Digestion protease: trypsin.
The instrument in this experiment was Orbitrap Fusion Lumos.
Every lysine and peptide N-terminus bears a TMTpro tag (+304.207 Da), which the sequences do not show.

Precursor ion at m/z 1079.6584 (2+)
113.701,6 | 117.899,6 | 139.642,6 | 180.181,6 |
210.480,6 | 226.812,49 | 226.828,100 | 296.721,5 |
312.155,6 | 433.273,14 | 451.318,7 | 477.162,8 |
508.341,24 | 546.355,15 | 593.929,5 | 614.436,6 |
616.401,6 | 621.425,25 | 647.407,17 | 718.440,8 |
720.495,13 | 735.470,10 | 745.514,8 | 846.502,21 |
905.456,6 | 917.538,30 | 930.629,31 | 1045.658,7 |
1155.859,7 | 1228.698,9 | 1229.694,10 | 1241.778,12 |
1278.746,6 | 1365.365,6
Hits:
1. QLTAQAPVDPIVLGK (0.99)
Mods: only the fixed ones
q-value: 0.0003
Labelled peaks: 451.318 is y1, 508.341 is y2, 621.425 is y3, 720.495 is y4, 930.629 is y6, 1045.658 is y7, 1241.778 is y9, 433.273 is b1, 546.355 is b2, 647.407 is b3, 718.440 is b4, 846.502 is b5, 917.538 is b6, 1228.698 is b9, 312.155 is int PVD, 1229.694 is b9 isotope